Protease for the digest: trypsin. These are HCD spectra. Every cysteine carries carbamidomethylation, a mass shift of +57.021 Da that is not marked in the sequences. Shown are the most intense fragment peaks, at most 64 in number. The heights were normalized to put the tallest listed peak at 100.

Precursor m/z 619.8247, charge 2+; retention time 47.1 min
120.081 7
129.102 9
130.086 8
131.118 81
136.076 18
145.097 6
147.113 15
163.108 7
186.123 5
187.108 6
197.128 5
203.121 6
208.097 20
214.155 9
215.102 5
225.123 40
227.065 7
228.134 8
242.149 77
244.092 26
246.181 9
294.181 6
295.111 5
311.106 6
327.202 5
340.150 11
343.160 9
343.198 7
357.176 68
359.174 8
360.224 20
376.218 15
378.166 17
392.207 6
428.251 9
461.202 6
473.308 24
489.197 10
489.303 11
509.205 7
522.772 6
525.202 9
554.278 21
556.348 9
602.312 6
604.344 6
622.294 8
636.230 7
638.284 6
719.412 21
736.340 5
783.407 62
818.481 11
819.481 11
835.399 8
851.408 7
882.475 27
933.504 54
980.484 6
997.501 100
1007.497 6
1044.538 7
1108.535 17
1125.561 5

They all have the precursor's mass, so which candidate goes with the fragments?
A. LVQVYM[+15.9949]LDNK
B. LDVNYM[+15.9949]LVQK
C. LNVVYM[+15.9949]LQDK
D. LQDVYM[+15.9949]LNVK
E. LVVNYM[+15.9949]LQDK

Pick D, LQDVYM[+15.9949]LNVK.

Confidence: 0.99
Ions assigned:
129.102  y1-H2O
130.086  y1-NH3
136.076  imm. Y
147.113  y1
187.108  DV-CO internal
214.155  a2
215.102  DV internal
225.123  b2-NH3
228.134  LN internal
242.149  b2
244.092  QD internal
246.181  y2
311.106  YM[+15.9949] internal
327.202  LNV internal
340.150  b3-NH3
343.160  QDV internal
343.198  y3-NH3
357.176  b3
360.224  y3
378.166  DVY internal
392.207  y6 2+
473.308  y4
525.202  DVYM[+15.9949] internal
554.278  y9-H2O 2+
556.348  y5-CH4SO
719.412  y6-CH4SO
783.407  y6
818.481  y7-CH4SO
882.475  y7
933.504  y8-CH4SO
980.484  y8-NH3
997.501  y8
1108.535  y9-NH3
1125.561  y9